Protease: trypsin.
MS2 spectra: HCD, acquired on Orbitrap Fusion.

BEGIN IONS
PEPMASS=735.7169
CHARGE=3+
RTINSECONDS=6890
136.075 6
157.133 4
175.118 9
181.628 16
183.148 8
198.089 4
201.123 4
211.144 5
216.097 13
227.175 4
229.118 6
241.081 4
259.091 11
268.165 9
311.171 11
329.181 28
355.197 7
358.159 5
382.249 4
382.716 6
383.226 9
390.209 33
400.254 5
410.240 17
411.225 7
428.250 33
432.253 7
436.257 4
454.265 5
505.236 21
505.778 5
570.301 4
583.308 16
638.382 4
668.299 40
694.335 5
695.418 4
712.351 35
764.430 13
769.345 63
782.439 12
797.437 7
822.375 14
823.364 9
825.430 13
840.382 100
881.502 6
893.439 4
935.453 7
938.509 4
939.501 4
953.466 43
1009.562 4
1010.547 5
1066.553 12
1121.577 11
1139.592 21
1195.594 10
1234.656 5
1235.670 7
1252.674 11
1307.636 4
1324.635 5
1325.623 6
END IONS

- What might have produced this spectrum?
  * QSLVPLGSVEELLATYDSQR (confidence 99%)

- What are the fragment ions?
    136.075 imm. Y
  175.118 y1
  183.148 internal PL-CO
  198.089 b2-H2O
  201.123 internal SL
  211.144 internal PL
  216.097 b2
  227.175 internal LL
  229.118 internal VE
  241.081 internal EE-H2O
  259.091 internal EE
  268.165 internal PLG
  311.171 b3-H2O
  329.181 b3
  355.197 internal PLGS
  358.159 internal VEE
  390.209 y3
  400.254 a4
  410.240 b4-H2O
  411.225 b4-NH3
  428.250 b4
  454.265 internal PLGSV
  505.236 y4
  583.308 internal PLGSVE
  638.382 b6
  668.299 y5
  712.351 y12(2+)
  764.430 b8-H2O
  769.345 y6
  782.439 b8
  822.375 y7-H2O
  823.364 y7-NH3
  840.382 y7
  881.502 b9
  935.453 y8-H2O
  953.466 y8
  1010.547 b10
  1066.553 y9
  1121.577 b11-H2O
  1139.592 b11
  1195.594 y10
  1234.656 b12-H2O
  1235.670 b12-H2O M+1
  1252.674 b12
  1324.635 y11

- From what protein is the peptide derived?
  Ferrochelatase-2, chloroplastic (FC2, O04921), residues 439 to 458; it is shared, with other genes numbering 1.